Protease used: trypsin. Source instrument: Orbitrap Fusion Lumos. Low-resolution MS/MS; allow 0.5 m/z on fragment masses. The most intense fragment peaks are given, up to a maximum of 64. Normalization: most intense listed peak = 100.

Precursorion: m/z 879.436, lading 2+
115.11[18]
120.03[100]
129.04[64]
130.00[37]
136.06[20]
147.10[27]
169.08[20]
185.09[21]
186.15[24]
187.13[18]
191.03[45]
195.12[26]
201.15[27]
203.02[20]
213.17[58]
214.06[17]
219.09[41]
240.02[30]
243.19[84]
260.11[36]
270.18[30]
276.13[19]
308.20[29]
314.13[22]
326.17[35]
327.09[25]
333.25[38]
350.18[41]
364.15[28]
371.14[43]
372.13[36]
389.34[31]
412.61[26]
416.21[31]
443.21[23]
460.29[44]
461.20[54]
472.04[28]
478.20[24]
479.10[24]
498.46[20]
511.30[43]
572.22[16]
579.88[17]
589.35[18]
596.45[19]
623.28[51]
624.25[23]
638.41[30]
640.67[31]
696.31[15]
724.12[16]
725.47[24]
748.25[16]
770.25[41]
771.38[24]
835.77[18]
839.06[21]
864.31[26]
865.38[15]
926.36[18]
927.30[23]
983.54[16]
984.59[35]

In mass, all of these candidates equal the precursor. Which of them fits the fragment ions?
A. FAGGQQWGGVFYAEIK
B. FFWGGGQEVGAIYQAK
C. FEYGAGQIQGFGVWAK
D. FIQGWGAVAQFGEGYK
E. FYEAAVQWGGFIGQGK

Option A: FAGGQQWGGVFYAEIK. Tally of matched b and y ions: 13 for A, 1 for B, 1 for C, 2 for D and 5 for E.

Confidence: 0.99
Peak annotations: 129.04 is y1-18; 136.06 is Y immonium; 147.10 is y1; 191.03 is a2; 201.15 is b2-18; 219.09 is b2; 260.11 is y2; 276.13 is b3; 333.25 is b4; 389.34 is y3; 443.21 is b5-18 or y4-17; 460.29 is y4; 461.20 is b5; 572.22 is b6-17; 589.35 is b6; 623.28 is y5; 624.25 is y5+i; 770.25 is y6; 771.38 is y6+i; 926.36 is y8; 983.54 is y9